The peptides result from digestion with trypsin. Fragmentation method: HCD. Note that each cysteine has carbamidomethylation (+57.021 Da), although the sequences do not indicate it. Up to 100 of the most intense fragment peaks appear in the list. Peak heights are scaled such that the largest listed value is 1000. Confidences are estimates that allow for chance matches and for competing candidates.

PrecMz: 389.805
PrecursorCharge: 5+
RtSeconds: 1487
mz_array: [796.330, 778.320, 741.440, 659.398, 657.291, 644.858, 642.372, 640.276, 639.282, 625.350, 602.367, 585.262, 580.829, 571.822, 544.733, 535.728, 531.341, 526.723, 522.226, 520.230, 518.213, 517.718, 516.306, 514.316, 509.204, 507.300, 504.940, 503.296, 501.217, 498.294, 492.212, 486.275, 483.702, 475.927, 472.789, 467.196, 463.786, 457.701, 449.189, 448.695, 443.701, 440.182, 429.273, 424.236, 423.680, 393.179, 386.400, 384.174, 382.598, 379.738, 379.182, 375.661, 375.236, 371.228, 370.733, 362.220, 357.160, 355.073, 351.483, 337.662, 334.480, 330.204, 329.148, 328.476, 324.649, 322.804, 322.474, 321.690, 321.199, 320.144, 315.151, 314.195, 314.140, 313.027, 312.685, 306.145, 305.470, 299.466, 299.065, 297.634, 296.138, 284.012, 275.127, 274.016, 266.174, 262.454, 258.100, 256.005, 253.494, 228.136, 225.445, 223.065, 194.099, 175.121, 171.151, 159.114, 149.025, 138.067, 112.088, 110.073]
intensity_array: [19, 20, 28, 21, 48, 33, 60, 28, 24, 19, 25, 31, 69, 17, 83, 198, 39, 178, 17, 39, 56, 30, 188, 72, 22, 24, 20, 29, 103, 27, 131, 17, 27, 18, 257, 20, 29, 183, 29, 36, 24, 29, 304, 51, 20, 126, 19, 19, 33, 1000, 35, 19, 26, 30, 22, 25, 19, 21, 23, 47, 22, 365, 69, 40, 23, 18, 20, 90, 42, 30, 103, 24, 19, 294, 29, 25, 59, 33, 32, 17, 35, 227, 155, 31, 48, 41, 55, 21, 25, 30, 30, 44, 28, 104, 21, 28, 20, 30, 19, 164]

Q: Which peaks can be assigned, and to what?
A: 175.121 is y1 +R | 531.341 is y4 +SLR | 266.174 is y4^2 | 659.398 is y5 +Q | 330.204 is y5^2 | 379.738 is y6^2 +V | 253.494 is y6^3 | 429.273 is y7^2 +V | 472.789 is y8^2 +S | 516.306 is y9^2 +S | 580.829 is y10^2 +E | 644.858 is y11^2 +Q | 475.927 is y12^3 +H | 504.940 is y13^3 +S | 275.127 is b2 +HH | 138.067 is b2^2 | 520.230 is b5 +GTS | 657.291 is b6 +H | 329.148 is b6^2 | 393.179 is b7^2 +Q | 262.454 is b7^3 | 457.701 is b8^2 +E | 305.470 is b8^3 | 501.217 is b9^2 +S | 334.480 is b9^3 | 544.733 is b10^2 +S | 314.195 is y2-NH3 | 514.316 is y4-NH3 | 642.372 is y5-NH3 | 321.199 is y5-H2O^2 | 321.690 is y5-NH3^2 | 741.440 is y6-NH3 | 370.733 is y6-H2O^2 | 371.228 is y6-NH3^2 | 463.786 is y8-H2O^2 | 507.300 is y9-H2O^2 | 571.822 is y10-H2O^2 | 314.140 is b3-H2O | 639.282 is b6-H2O | 320.144 is b6-H2O^2 | 384.174 is b7-H2O^2 | 448.695 is b8-H2O^2 | 449.189 is b8-NH3^2 | 492.212 is b9-H2O^2 | 535.728 is b10-H2O^2 | 585.262 is b11-H2O^2 | 386.400 is p-NH3^5 | 228.136 is int. VQ | 296.138 is int. HGT | 110.073 is immonium H | 112.088 is immonium R-NH3

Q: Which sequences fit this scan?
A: HHGTSHQESSVVQSLRR 99%

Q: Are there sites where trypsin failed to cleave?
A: Yes, 1: after R16.

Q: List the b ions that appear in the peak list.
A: b2, b5, b6, b7, b8, b9 and b10.